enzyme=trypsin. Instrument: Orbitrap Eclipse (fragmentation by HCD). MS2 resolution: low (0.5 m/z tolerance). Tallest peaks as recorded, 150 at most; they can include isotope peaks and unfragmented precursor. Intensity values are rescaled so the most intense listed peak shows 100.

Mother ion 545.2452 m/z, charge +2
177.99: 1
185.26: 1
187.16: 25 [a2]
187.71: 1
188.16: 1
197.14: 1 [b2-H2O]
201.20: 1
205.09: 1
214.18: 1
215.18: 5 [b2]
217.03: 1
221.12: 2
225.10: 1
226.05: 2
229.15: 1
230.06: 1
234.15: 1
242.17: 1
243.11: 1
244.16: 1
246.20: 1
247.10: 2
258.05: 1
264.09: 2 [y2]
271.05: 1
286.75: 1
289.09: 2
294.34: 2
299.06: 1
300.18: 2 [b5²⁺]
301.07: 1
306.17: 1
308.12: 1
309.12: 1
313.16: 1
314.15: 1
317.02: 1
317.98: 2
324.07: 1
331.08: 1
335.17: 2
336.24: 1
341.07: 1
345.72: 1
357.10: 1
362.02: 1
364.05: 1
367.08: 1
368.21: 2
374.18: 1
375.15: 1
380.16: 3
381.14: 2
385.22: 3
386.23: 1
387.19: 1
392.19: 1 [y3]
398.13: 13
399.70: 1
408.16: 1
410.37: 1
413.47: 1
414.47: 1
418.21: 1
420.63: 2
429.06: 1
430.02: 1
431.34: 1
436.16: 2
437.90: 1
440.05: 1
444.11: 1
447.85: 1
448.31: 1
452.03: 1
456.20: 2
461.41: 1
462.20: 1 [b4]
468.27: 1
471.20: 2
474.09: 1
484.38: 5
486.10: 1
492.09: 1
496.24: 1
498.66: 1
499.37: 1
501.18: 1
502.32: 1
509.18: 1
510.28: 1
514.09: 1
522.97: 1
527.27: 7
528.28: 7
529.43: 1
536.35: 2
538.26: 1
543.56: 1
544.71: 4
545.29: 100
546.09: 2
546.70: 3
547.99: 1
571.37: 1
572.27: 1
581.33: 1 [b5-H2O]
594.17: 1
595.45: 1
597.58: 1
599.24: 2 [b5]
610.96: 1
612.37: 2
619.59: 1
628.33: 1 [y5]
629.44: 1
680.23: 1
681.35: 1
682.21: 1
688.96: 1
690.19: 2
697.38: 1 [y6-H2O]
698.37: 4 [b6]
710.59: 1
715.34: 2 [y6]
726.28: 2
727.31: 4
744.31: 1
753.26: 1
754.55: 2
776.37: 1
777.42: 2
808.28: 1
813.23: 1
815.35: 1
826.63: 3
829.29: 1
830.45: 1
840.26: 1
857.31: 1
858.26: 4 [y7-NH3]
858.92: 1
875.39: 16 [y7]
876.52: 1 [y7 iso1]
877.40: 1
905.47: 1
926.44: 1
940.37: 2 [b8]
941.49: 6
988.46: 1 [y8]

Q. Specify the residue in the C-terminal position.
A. Methionine, written M.

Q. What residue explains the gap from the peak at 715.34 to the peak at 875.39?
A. The gap equals 160.05 and corresponds to cysteine (C) with carbamidomethylation, which has a residue mass of 160.03.

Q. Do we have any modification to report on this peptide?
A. Yes, the peptide is modified: carbamidomethylation on C3.

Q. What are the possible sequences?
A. TIC[Carbamidomethyl]SHVQNM
Reliability: 99%

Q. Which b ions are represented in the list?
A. b2, b4, b5, b6 and b8.

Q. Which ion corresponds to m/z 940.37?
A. m/z 940.37 is due to b8, that is, the first 8 residues (TICSHVQN), charge 1+.